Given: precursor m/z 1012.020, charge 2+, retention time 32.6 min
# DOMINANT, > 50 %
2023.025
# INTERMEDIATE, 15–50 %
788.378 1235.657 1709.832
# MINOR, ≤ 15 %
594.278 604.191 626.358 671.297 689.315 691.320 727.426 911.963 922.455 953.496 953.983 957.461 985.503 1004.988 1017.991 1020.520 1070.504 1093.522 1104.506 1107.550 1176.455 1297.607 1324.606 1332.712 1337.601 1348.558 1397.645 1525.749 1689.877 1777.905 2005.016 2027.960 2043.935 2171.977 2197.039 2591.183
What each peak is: 594.278 -> y5 | 691.320 -> y6 +P | 788.378 -> y7 +P | 1070.504 -> y11 | 1397.645 -> y14 +TPE | 1525.749 -> y15 +K | 1709.832 -> y17 +PS | 911.963 -> y18(2+) +L | 727.426 -> b7 | 1235.657 -> b13 | 1332.712 -> b14 +P | 1689.877 -> b17 +PPY | 2023.025 -> p | 671.297 -> internal PPPYSE
Top hit: LSLPSKTPEGGPAPPPYSEV (almost certain, 99%)
Mods: none
Monoisotopic mass: 2022.0310 Da
Explained intensity: 76%
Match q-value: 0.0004
Precursor neutral mass: 2022.025 Da

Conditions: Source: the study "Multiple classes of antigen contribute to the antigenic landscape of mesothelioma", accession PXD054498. Organism(s): Homo sapiens. Conditions of this sample: material: pleural effusion cells; clinical group: epithelioid malignant pleural mesothelioma; extract: HLA class I peptides (W6/32 immunoprecipitation). Measurement was carried out with no protease digestion. Instrument for these spectra: Bruker Daltonics timsTOF series.